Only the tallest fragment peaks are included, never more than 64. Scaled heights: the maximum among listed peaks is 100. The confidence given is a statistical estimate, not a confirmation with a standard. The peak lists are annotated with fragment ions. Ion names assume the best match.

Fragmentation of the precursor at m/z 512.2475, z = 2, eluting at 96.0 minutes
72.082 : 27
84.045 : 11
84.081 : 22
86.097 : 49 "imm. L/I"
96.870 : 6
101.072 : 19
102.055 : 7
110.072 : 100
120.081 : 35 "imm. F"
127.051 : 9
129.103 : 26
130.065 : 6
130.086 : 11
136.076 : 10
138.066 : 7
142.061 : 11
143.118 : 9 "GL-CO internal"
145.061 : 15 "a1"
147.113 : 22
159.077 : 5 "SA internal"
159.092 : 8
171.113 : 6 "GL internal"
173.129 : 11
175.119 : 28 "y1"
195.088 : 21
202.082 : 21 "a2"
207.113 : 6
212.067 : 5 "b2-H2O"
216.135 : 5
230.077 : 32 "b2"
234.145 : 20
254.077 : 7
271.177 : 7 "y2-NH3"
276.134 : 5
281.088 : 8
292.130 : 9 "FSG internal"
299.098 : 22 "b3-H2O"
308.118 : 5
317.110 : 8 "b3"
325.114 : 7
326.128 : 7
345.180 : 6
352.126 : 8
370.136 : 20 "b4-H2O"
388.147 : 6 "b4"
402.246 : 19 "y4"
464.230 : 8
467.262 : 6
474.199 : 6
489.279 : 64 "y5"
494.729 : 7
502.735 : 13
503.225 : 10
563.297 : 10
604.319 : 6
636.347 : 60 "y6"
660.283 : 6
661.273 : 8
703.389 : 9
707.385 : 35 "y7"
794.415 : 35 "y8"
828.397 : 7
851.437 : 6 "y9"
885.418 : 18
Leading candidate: [Carbamidomethyl]-DGSAFSGGLR
P(correct): 80%
Alternatives: D[Carbamidomethyl]GSAFSGGLR 10%
These differ only in where the modification sits.
Neutral mass: 1022.480 Da

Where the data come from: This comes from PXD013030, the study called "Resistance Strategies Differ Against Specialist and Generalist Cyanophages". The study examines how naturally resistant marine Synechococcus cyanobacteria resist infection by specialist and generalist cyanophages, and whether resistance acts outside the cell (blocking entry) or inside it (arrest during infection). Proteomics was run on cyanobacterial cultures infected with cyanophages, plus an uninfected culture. The sample: organism: Synechococcus; treatment: cyanophage infection. Protein digestion was performed with trypsin. Peptides were fragmented with HCD and the spectra were recorded on Q Exactive.